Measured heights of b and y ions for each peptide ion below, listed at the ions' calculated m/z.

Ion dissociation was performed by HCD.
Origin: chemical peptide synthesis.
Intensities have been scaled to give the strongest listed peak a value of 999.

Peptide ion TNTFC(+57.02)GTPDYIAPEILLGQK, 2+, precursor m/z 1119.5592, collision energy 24
147.1128 10 y1
216.0979 34 b2
275.1714 12 y2
317.1456 69 b3
332.1928 104 y3
445.2769 73 y4
464.2140 41 b4
558.3610 80 y5
624.2446 57 b5
671.4450 28 y6
681.2661 36 b6
728.9059 24 y13²⁺
779.4298 10 y14²⁺
782.3138 203 b7
800.4876 10 y7
879.3665 6 b8
887.9558 58 y16²⁺
897.5404 388 y8
961.4901 70 y17²⁺
968.5775 388 y9
994.3935 24 b9
1012.0139 33 y18²⁺
1081.6616 128 y10
1157.4568 40 b10
1244.7249 74 y11
1270.5409 68 b11
1341.5780 78 b12
1359.7518 25 y12
1456.8046 999 y13
1557.8523 62 y14
1567.6733 5 b14
1614.8738 161 y15
1680.7574 13 b15
1774.9044 86 y16
1793.8414 11 b16
1906.9255 10 b17
1921.9728 12 y17

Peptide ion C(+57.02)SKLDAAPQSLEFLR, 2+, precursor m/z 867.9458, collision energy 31
175.1190 383 y1
248.0699 336 b2
288.2030 253 y2
376.1649 245 b3
435.2714 73 y3
489.2490 205 b4
604.2759 212 b5
746.3502 197 b7
989.5414 999 y8
1060.5786 276 y9
1131.6157 326 y10
1246.6426 254 y11
1359.7267 92 y12

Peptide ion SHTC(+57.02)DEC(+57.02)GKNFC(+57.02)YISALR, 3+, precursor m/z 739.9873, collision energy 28
175.1190 175 y1
225.0982 814 b2
326.1459 146 b3
446.2722 230 y4
559.3562 185 y5
595.2217 80 b10²⁺
601.2035 61 b5
636.3319 128 y10²⁺
664.8427 83 y11²⁺
722.4196 225 y6
744.8580 103 y12²⁺
809.3793 99 y13²⁺
866.8927 119 y14²⁺
882.4502 374 y7
946.9080 298 y15²⁺
997.4319 999 y16²⁺
1029.5186 360 y8
1075.3932 80 b9
1143.5615 391 y9

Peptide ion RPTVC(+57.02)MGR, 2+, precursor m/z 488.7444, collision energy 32
175.1190 377 y1
232.1404 80 y2
254.1611 60 b2
307.6576 52 b5²⁺
410.6938 228 y7²⁺
454.2773 108 b4
523.2115 106 y4
614.3079 219 b5
622.2800 87 y5
723.3276 153 y6
745.3484 170 b6
802.3698 220 b7
820.3804 999 y7

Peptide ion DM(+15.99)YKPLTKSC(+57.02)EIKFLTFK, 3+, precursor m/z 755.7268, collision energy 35
147.1128 999 y1
263.0696 776 b2
294.1812 390 y2
395.2289 181 y3
426.1329 134 b3
508.3130 113 y4
636.8365 80 y10²⁺
655.3813 177 y5
700.8840 48 y11²⁺
751.4078 142 y12²⁺
783.4763 163 y6
856.4762 500 y14²⁺
896.5604 64 y7
920.5237 69 y15²⁺
1272.6656 95 y10

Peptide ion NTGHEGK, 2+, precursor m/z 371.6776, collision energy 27
147.1128 77 y1
204.1343 257 y2
216.0979 236 b2
235.6215 90 y4²⁺
264.1323 76 y5²⁺
273.1194 3 b3
314.6561 456 y6²⁺
333.1768 224 y3
410.1783 48 b4
470.2358 191 y4
527.2573 999 y5
539.2208 62 b5
596.2423 31 b6
628.3049 413 y6

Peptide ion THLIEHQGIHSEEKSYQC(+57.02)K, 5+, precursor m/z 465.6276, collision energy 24
147.1128 169 y1
239.1139 999 b2
307.1435 153 y2
343.1523 122 y5²⁺
352.1979 320 b3
366.1954 290 b6²⁺
389.5403 326 b10³⁺
407.1998 125 y6²⁺
418.5510 113 b11³⁺
432.5277 280 y10³⁺
435.2020 168 y3
458.7354 229 b8²⁺
471.7211 273 y7²⁺
489.2295 296 y12³⁺
515.2775 166 b9²⁺
547.2778 276 b14³⁺
576.2885 315 b15³⁺
577.6020 533 y14³⁺
579.7584 872 y9²⁺
594.3246 243 b5
598.2654 142 y4
620.6162 292 y15³⁺
658.3109 201 y16³⁺
685.2974 170 y5

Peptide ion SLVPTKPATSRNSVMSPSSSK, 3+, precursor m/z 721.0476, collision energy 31
147.1128 66 y1
201.1234 646 b2
234.1448 66 y2
300.1918 87 b3
321.1768 34 y3
505.2617 271 y5
592.2937 66 y6
768.3777 609 y15²⁺
832.4252 127 y16²⁺
882.9491 74 y17²⁺
931.4755 999 y18²⁺
981.0096 77 y19²⁺
1535.7483 74 y15

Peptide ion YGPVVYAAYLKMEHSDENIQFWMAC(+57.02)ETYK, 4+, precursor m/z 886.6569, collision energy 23
147.1128 129 y1
221.0921 97 b2
310.1761 79 y2
318.1448 60 b3
411.2238 73 y3
417.2133 73 b4
516.2817 232 b5
540.2664 59 y4
544.7306 146 y8²⁺
618.2648 65 y9²⁺
679.3450 55 b6
682.2941 92 y10²⁺
689.9875 78 b18³⁺
700.2971 278 y5
727.6823 65 b19³⁺
743.3760 60 b13²⁺
750.3821 53 b7
770.3684 112 b20³⁺
771.3342 823 y6
819.3912 113 b21³⁺
821.4192 193 b8
881.4177 229 b22³⁺
902.3746 999 y7
977.4562 40 b17²⁺
984.4825 77 b9
1034.4777 484 b18²⁺
1088.4540 674 y8
1091.0197 524 b19²⁺
1097.5667 95 b10
1108.5118 40 y27³⁺
1155.0490 559 b20²⁺
1228.5833 543 b21²⁺
1235.5223 495 y9
1321.6228 69 b22²⁺
1363.5809 166 y10

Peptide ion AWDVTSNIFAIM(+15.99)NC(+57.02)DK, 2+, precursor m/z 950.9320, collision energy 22
147.1128 26 y1
258.1237 144 b2
262.1397 42 y2
373.1506 399 b3
422.1704 57 y3
472.2191 185 b4
536.2133 160 y4
573.2667 145 b5
660.2988 53 b6
683.2487 592 y5
715.3262 28 y12²⁺
764.8604 52 y13²⁺
774.3417 80 b7
796.3328 324 y6
822.3738 69 y14²⁺
867.3699 512 y7
887.4258 412 b8
915.4135 32 y15²⁺
1014.4383 999 y8
1034.4941 160 b9
1105.5312 132 b10
1127.5223 206 y9
1218.6154 167 b11
1241.5653 225 y10
1328.5973 348 y11
1365.6508 87 b12
1429.6450 479 y12
1479.6937 17 b13
1528.7134 74 y13
1639.7244 10 b14
1643.7404 117 y14
1754.7512 9 b15

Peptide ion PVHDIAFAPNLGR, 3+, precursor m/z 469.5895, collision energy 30
175.1190 40 y1
197.1284 25 b2
225.1108 11 b4²⁺
232.1404 50 y2
278.6637 552 y5²⁺
281.6528 66 b5²⁺
314.1823 48 y6²⁺
317.1714 82 b6²⁺
334.1874 35 b3
345.2245 87 y3
390.7056 30 b7²⁺
426.2242 17 b8²⁺
449.2143 203 b4
459.2674 250 y4
556.3202 999 y5
562.2984 112 b5
627.3573 144 y6
633.3355 392 b6
774.4257 101 y7
780.4039 228 b7
845.4628 24 y8
851.4410 77 b8

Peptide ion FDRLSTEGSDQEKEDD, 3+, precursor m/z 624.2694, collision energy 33
134.0448 839 y1
249.0717 503 y2
263.1026 71 b2
318.1296 50 y5²⁺
360.6874 48 b6²⁺
378.1143 50 y3
382.1589 50 y6²⁺
419.2037 387 b3
425.2087 95 b7²⁺
439.6723 55 y7²⁺
453.7194 88 b8²⁺
483.1884 39 y8²⁺
497.2354 70 b9²⁺
506.2093 833 y4
511.6991 29 y9²⁺
532.2878 382 b4
554.7489 101 b10²⁺
619.3198 657 b5
635.2519 761 y5
683.2995 44 b12²⁺
720.3675 817 b6
763.3104 250 y6
811.8683 215 b14²⁺
849.4101 999 b7
869.3818 302 b15²⁺
878.3374 402 y7
906.4316 670 b8
993.4636 222 b9
1022.3909 355 y9
1108.4906 316 b10
1151.4335 34 y10
1236.5491 55 b11
1365.5917 118 b12

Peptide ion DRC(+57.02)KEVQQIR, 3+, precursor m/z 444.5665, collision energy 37
175.1190 597 y1
272.1353 243 b2
272.6637 17 y4²⁺
280.6341 63 b4²⁺
288.2030 265 y2
322.1979 13 y5²⁺
345.1554 529 b5²⁺
394.6896 96 b6²⁺
416.2616 654 y3
432.1660 289 b3
458.7189 19 b7²⁺
522.7482 14 b8²⁺
530.7820 11 y8²⁺
544.3202 999 y4
560.2609 410 b4
643.3886 471 y5
689.3035 309 b5
788.3719 36 b6
916.4305 13 b7

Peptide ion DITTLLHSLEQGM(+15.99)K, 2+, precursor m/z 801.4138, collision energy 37
147.1128 300 y1
229.1183 999 b2
294.1482 179 y2
330.1660 369 b3
351.1697 235 y3
431.2137 249 b4
473.2266 119 y8²⁺
479.2282 149 y4
608.2708 100 y5
687.3583 66 y12²⁺
721.3549 95 y6
794.4407 230 b7
808.3869 328 y7
945.4459 422 y8
1058.5299 162 y9
1123.5994 135 b10
1171.6140 63 y10
1251.6580 41 b11
1308.6794 56 b12